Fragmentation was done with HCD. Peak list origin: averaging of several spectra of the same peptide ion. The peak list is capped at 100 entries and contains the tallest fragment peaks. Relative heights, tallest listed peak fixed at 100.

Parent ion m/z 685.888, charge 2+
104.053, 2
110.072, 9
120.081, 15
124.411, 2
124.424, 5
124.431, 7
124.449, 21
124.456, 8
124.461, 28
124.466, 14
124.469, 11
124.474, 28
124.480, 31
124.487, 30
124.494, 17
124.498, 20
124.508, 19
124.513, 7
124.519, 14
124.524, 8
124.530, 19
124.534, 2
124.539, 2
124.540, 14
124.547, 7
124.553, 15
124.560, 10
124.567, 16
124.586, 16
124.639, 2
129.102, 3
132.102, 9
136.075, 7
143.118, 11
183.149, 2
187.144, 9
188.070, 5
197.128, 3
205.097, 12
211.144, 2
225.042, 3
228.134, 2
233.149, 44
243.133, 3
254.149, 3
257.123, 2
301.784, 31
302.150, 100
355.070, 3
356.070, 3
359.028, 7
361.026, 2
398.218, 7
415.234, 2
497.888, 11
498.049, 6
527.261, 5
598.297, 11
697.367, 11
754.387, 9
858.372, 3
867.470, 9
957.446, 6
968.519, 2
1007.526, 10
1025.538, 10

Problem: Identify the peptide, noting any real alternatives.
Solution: LFHEAVGLTGITL
Conf.: very high
Runners-up: n/a

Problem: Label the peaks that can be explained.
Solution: 110.07 imm. H; 120.08 imm. F; 132.10 y1; 233.15 y2; 398.22 b3; 527.26 b4; 598.30 b5; 697.37 b6; 754.39 b7; 867.47 b8; 968.52 b9; 1007.53 b10-H2O; 1025.54 b10